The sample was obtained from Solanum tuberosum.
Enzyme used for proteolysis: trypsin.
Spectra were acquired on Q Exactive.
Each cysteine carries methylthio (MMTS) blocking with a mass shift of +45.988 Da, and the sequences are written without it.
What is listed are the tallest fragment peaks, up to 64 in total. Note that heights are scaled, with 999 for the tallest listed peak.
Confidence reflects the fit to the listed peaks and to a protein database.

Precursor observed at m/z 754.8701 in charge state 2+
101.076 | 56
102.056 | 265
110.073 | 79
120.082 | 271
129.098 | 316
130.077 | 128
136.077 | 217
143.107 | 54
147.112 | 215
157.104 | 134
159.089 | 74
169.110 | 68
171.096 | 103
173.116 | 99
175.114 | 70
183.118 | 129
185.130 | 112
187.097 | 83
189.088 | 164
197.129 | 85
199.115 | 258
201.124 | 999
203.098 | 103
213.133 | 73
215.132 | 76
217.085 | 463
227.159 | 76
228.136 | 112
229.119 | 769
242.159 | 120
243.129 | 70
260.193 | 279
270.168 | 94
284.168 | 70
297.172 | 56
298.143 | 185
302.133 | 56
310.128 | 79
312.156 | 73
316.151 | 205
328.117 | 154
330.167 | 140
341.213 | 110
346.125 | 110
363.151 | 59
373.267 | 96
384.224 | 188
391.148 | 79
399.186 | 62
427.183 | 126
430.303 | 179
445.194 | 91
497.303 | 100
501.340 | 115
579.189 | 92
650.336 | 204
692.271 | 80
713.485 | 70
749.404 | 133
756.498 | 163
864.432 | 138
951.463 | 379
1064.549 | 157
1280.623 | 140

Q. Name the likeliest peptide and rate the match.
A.
1. VESELSDVCAGILK - 99%

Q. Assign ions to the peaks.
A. 102.056 is imm. E, 147.112 is y1, 201.124 is a2, 229.119 is b2, 298.143 is b3-H2O, 302.133 is internal SDV, 312.156 is internal SEL-H2O, 316.151 is b3, 328.117 is internal ESE-H2O, 330.167 is internal SEL, 346.125 is internal ESE, 391.148 is internal CAGI, 427.183 is b4-H2O, 430.303 is y4, 445.194 is b4, 501.340 is y5, 650.336 is y6, 749.404 is y7, 864.432 is y8, 951.463 is y9, 1064.549 is y10, 1280.623 is y12

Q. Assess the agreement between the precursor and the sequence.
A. Calculated m/z: 754.8704; error: -0.4 ppm.

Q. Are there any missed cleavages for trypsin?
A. No.